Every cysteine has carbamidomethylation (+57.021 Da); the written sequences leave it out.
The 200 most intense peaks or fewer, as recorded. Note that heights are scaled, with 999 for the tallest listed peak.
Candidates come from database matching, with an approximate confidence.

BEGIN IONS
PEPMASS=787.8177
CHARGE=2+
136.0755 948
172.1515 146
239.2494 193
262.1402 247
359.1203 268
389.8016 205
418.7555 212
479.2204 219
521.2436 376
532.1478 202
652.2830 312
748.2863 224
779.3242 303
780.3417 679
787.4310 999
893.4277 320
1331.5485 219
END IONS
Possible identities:
#1 QDDYCIQMMQDK (0.99)
Share of listed intensity explained: 55%
Bonds covered: 7 of 11
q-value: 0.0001
Protein: Rap1 GTPase-GDP dissociation stimulator 1-A (LOC113495325, A0A7E5VNE1)
Measured neutral mass: 1573.621 Da
Stretches of unproven order: Q1-D2, Y4-C5, M9-Q10, D11-K12
Interpreted peaks: 262.1402 y2 | 521.2436 y4 | 652.2830 y5 | 780.3417 y6 | 893.4277 y7 | 1331.5485 y10 | 359.1203 b3 | 136.0755 immonium Y

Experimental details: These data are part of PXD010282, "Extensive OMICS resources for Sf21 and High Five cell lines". Organisms in this study: Spodoptera frugiperda and Trichoplusia ni. Conditions of this sample: strain: High Five; material: cells; extract: tryptic peptides, high pH reversed-phase prefractionated; method: MaxQuant Andromeda peak list, HCD FTMS. The enzyme used for digestion was trypsin. Peaks come from MaxQuant's processed lists, in which most multiply charged fragments are given as 1+.